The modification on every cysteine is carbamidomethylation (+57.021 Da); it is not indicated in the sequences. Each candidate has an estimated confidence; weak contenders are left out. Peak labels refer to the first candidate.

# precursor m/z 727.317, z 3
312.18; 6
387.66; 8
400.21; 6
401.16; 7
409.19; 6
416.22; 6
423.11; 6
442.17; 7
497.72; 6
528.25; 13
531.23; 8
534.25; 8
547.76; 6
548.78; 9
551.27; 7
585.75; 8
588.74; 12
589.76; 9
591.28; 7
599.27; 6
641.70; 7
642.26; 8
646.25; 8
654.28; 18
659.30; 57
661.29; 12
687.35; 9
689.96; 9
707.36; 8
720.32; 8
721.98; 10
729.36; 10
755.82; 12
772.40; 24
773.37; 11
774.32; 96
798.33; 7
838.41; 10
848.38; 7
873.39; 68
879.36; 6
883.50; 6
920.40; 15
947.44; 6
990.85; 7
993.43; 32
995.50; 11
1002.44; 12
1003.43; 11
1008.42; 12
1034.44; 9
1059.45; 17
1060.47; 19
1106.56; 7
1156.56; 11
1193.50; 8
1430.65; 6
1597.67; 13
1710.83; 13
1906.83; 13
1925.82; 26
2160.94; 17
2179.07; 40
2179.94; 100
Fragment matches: 312.18 is y2 +HR, 528.25 is y4 +ES, 659.30 is y5 +M, 774.32 is y6 +D, 387.66 is y6^2+, 873.39 is y7 +V, 1002.44 is y8 +E, 1059.45 is y9 +G, 1906.83 is y16, 993.43 is b8, 589.76 is b10^2+ +QG, 654.28 is b11^2+ +E, 1003.43 is b17^2+, 642.26 is y5-NH3, 585.75 is y10-NH3^2+, 661.29 is b5-NH3, 2179.94 is prec
Leading candidate: LCFKEN[+0.9840]AEQGEVDMESHR
P(correct): 85%
Intensity explained: 51%
Bonds covered: 10 of 17
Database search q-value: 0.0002
Source protein: CD99 antigen (CD99, P14209)
Location: 153-170
Organism: Homo sapiens
Observed mass: 2178.929 Da

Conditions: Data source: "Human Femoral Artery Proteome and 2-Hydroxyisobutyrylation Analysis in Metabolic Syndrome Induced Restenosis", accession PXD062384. Material from Homo sapiens was analysed. Digestion enzyme: trypsin. The instrument used was timsTOF Pro. Peaks come from MaxQuant's processed lists, in which most multiply charged fragments are given as 1+.